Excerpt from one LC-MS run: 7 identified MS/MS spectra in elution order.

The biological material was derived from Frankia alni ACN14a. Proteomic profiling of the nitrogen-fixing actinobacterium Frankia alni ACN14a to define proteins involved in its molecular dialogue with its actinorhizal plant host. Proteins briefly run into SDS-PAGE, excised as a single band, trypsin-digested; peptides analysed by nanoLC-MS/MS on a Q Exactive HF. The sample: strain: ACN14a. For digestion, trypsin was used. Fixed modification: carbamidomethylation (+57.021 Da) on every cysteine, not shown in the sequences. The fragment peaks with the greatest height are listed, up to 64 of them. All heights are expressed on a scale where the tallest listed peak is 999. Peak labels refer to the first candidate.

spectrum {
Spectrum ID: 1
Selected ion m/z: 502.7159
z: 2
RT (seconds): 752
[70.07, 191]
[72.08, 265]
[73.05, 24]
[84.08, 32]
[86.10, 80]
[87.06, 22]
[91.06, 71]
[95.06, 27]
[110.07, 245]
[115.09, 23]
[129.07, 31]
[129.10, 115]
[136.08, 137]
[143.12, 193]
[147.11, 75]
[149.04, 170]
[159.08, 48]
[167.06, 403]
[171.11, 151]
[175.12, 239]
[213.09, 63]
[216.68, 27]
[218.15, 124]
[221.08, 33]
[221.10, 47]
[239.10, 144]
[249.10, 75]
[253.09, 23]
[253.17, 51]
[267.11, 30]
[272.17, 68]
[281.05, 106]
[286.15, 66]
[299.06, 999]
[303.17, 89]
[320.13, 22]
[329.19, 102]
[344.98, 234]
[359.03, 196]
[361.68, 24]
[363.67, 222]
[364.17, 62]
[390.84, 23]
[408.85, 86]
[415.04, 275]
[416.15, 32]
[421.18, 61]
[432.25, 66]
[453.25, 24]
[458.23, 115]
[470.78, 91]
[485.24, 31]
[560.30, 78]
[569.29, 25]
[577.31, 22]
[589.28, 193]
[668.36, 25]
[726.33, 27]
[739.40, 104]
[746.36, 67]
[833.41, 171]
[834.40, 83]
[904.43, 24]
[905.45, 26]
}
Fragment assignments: 175.12 -> y1 +R, 272.17 -> y2 +P, 329.19 -> y3 +G, 458.23 -> y4 +E, 589.28 -> y5 +M, 726.33 -> y6 +H, 363.67 -> y6^2, 421.18 -> y7^2 +D, 416.15 -> b3 +YDH, 70.07 -> immonium P, 110.07 -> immonium H, 136.08 -> immonium Y
Possible sequences:
- YDHMEGPR	99%
Backbone bonds with an ion: 7 of 7
Order not fixed by the main ion series: none

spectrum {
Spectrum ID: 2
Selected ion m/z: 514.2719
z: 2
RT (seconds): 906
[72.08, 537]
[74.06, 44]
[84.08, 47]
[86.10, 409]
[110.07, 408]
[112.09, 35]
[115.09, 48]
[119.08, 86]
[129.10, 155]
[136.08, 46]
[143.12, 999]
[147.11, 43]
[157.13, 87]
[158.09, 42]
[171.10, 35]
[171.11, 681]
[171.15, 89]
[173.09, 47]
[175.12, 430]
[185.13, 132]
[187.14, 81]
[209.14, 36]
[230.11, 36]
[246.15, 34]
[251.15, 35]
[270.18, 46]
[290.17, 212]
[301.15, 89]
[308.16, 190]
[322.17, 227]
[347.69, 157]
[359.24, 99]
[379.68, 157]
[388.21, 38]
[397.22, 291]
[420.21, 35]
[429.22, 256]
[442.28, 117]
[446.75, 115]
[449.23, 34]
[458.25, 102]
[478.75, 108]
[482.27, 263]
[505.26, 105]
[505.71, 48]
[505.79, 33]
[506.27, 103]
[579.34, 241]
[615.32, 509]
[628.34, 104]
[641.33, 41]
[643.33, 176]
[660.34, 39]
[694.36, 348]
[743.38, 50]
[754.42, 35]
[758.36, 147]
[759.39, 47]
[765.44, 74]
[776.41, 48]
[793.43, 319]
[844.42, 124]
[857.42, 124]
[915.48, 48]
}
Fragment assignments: 175.12 -> y1 +R, 246.15 -> y2 +A, 359.24 -> y3 +L, 506.27 -> y4 +M[Oxidation], 643.33 -> y5 +H, 322.17 -> y5^2, 758.36 -> y6 +D, 379.68 -> y6^2, 857.42 -> y7 +V, 429.22 -> y7^2, 478.75 -> y8^2 +V, 171.11 -> b2 +AV, 270.18 -> b3 +V, 158.09 -> y1-NH3, 442.28 -> y4-CH4SO, 579.34 -> y5-CH4SO, 290.17 -> y5-CH4SO^2, 694.36 -> y6-CH4SO, 347.69 -> y6-CH4SO^2, 793.43 -> y7-CH4SO, 397.22 -> y7-CH4SO^2, 420.21 -> y7-H2O^2, 446.75 -> y8-CH4SO^2, 143.12 -> a2, 482.27 -> p-CH4SO^2, 505.26 -> p-H2O^2, 157.13 -> int(LA-CO), 185.13 -> int(LA), 72.08 -> immonium V, 86.10 -> immonium L/I, 110.07 -> immonium H, 112.09 -> immonium R-NH3
Possible sequences:
- AVVDHM[Oxidation]LAR	99%
Backbone bonds with an ion: 8 of 8
Order not fixed by the main ion series: none

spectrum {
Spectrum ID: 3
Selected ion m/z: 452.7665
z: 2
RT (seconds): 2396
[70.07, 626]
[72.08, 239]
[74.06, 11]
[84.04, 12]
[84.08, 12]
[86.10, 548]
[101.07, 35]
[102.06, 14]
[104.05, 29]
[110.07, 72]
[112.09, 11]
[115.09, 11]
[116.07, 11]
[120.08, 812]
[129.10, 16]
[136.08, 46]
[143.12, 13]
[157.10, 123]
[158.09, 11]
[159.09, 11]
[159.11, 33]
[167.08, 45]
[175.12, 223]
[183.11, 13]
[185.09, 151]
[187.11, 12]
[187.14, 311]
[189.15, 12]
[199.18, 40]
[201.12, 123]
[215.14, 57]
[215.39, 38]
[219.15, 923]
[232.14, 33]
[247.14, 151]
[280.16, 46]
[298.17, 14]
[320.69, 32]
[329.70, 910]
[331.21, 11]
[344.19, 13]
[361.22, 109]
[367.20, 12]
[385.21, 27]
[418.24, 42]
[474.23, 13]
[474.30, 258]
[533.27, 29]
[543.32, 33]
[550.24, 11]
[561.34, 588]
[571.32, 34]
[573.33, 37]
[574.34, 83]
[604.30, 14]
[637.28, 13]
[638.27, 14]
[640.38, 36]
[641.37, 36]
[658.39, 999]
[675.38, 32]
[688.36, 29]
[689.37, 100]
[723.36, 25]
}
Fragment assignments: 175.12 -> y1 +R, 361.22 -> y3 +SV, 474.30 -> y4 +L, 561.34 -> y5 +S, 658.39 -> y6 +P, 329.70 -> y6^2, 247.14 -> b2 +FV, 344.19 -> b3 +P, 158.09 -> y1-NH3, 543.32 -> y5-H2O, 640.38 -> y6-H2O, 641.37 -> y6-NH3, 320.69 -> y6-H2O^2, 219.15 -> a2, 157.10 -> int(PS-CO), 159.11 -> int(SV-CO), 167.08 -> int(PS-H2O), 183.11 -> int(SL-H2O), 185.09 -> int(PS), 187.11 -> int(SV), 201.12 -> int(SL), 280.16 -> int(PSL-H2O), 298.17 -> int(PSL), 385.21 -> int(PSLS), 70.07 -> immonium P, 72.08 -> immonium V, 86.10 -> immonium L/I, 112.09 -> immonium R-NH3, 120.08 -> immonium F
Possible sequences:
- FVPSLSVR	99%
Backbone bonds with an ion: 5 of 7
Order not fixed by the main ion series: F1-V2, S6-V7

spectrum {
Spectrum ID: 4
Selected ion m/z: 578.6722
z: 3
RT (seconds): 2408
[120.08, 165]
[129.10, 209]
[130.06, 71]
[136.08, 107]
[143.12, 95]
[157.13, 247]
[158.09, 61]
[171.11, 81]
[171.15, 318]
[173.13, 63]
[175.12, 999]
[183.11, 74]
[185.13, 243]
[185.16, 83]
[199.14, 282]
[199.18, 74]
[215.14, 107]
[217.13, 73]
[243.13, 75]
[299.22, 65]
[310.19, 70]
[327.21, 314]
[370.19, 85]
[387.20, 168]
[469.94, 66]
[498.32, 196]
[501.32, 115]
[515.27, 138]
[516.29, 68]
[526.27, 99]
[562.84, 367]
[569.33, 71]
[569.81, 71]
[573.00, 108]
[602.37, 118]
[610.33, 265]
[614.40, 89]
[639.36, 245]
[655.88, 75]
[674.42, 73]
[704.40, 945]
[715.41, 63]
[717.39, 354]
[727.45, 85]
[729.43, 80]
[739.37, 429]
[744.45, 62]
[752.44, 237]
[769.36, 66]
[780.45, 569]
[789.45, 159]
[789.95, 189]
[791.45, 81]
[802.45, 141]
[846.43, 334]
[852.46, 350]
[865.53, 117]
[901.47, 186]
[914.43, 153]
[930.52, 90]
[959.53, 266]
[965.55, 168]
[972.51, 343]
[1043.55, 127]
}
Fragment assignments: 175.12 -> y1 +R, 387.20 -> y3 +PD, 498.32 -> y8^2, 562.84 -> y9^2 +E, 655.88 -> y11^2 +AD, 704.40 -> y12^2 +P, 469.94 -> y12^3, 171.11 -> b2 +LG, 327.21 -> b3 +R, 610.33 -> b6 +PAD, 739.37 -> b7 +E, 370.19 -> b7^2, 852.46 -> b8 +I, 965.55 -> b9 +I, 780.45 -> b14^2, 158.09 -> y1-NH3, 526.27 -> y4-NH3, 639.36 -> y5-NH3, 752.44 -> y6-NH3, 865.53 -> y7-NH3, 802.45 -> y14-NH3^2, 310.19 -> b3-NH3, 143.12 -> a2, 299.22 -> a3, 573.00 -> p-NH3^3, 215.14 -> int(EI-CO), 243.13 -> int(EI)
Possible sequences:
- LGRPADEIIILRPDR	99%
Backbone bonds with an ion: 9 of 14
Order not fixed by the main ion series: L1-G2, A5-D6, I10-R12, P13-D14

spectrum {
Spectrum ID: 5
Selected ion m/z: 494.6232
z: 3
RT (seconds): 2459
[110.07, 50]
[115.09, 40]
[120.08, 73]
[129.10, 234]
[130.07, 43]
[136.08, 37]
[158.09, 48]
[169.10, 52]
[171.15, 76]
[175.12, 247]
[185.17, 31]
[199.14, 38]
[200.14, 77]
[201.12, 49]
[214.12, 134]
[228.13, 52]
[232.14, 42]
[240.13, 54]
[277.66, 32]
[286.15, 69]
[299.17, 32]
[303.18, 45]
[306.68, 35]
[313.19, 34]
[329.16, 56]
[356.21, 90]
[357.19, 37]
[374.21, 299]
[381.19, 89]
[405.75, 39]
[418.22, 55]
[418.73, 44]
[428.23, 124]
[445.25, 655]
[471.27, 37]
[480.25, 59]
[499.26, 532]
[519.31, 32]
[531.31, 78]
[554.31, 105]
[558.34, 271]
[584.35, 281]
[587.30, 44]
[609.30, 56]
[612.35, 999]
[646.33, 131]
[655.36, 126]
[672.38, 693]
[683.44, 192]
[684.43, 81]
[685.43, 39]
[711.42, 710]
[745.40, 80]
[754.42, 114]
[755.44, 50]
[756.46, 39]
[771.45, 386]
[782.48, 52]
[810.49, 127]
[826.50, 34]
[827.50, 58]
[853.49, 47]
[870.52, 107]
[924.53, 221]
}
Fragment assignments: 175.12 -> y1 +R, 303.18 -> y2 +Q, 374.21 -> y3 +A, 445.25 -> y4 +A, 558.34 -> y5 +L, 672.38 -> y6 +N, 771.45 -> y7 +V, 870.52 -> y8 +V, 329.16 -> b3 +RGD, 428.23 -> b4 +V, 499.26 -> b5 +A, 612.35 -> b6 +I, 306.68 -> b6^2, 711.42 -> b7 +V, 356.21 -> b7^2, 810.49 -> b8 +V, 405.75 -> b8^2, 924.53 -> b9 +N, 519.31 -> b10^2 +L, 158.09 -> y1-NH3, 286.15 -> y2-NH3, 357.19 -> y3-NH3, 655.36 -> y6-NH3, 754.42 -> y7-NH3, 853.49 -> y8-NH3, 471.27 -> a5, 584.35 -> a6, 171.15 -> int(VV-CO), 199.14 -> int(VV), 200.14 -> int(NL-CO), 214.12 -> int(VN), 228.13 -> int(NL), 299.17 -> int(NLA), 313.19 -> int(VVN)
Possible sequences:
- RGDVAIVVNLAAQR	99%
Backbone bonds with an ion: 11 of 13
Order not fixed by the main ion series: R1-D3

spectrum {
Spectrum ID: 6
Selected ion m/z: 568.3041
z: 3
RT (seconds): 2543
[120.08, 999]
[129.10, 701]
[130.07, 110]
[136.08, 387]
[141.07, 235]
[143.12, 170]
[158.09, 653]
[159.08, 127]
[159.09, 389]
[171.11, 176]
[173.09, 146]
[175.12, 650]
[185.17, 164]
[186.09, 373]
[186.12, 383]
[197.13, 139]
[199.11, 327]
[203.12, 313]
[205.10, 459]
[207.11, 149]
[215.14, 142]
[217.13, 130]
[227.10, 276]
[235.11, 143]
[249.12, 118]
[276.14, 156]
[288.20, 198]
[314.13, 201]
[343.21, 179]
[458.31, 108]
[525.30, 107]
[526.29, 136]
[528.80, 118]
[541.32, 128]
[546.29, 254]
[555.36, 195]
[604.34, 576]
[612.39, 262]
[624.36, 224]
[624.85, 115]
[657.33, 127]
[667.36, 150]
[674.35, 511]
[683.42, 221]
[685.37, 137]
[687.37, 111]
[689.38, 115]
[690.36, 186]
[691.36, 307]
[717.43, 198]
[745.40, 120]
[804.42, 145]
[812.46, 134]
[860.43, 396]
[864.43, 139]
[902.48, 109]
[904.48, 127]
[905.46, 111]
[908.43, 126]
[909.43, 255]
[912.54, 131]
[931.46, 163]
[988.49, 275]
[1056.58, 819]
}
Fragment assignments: 175.12 -> y1 +R, 288.20 -> y2 +L, 458.31 -> y4 +AV, 555.36 -> y5 +P, 612.39 -> y6 +G, 683.42 -> y7 +A, 812.46 -> y8 +E, 1056.58 -> y10 +PF, 528.80 -> y10^2, 186.09 -> b2 +NA, 158.09 -> a2, 120.08 -> immonium F
Possible sequences:
- NAFEGKPFEAGPAVLR	99%
Backbone bonds with an ion: 9 of 15
Order not fixed by the main ion series: N1-A2, F3-K6, P7-F8, A13-V14

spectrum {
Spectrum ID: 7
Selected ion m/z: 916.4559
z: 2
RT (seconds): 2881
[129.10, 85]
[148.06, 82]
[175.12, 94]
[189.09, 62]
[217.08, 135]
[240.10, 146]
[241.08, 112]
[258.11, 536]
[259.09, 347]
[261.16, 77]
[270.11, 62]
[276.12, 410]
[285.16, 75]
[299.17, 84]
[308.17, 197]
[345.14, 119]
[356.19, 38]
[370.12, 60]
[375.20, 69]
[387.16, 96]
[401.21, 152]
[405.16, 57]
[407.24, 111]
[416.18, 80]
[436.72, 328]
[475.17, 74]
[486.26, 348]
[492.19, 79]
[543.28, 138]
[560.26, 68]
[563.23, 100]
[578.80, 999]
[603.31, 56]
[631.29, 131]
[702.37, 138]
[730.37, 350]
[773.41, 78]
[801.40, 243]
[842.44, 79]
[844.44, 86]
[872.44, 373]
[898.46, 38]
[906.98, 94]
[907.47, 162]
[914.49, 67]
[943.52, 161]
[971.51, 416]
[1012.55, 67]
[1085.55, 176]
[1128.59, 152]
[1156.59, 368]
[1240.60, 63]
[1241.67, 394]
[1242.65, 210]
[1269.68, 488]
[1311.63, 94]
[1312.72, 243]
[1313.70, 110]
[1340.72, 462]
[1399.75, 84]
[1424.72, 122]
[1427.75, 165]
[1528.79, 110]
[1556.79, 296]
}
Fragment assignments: 148.06 -> y1 +E, 276.12 -> y2 +Q, 405.16 -> y3 +E, 492.19 -> y4 +S, 563.23 -> y5 +A, 560.26 -> b6, 631.29 -> b7 +A, 730.37 -> b8 +V, 801.40 -> b9 +A, 401.21 -> b9^2, 872.44 -> b10 +A, 436.72 -> b10^2, 971.51 -> b11 +V, 486.26 -> b11^2, 1085.55 -> b12 +N, 543.28 -> b12^2, 1156.59 -> b13 +A, 578.80 -> b13^2, 1269.68 -> b14 +I, 1340.72 -> b15 +A, 1427.75 -> b16 +S, 1556.79 -> b17 +E, 258.11 -> y2-H2O, 259.09 -> y2-NH3, 387.16 -> y3-H2O, 475.17 -> y4-NH3, 603.31 -> a7, 702.37 -> a8, 773.41 -> a9, 943.52 -> a11, 1312.72 -> a15, 1399.75 -> a16, 1528.79 -> a17, 189.09 -> int(SE-CO), 217.08 -> int(SE), 285.16 -> int(AVN), 299.17 -> int(NAI), 345.14 -> int(SEQ), 356.19 -> int(AAVN), 416.18 -> int(ASEQ)
Possible sequences:
- RGGSAMAVAAVNAIASEQE	99%
Backbone bonds with an ion: 13 of 18
Order not fixed by the main ion series: R1-M6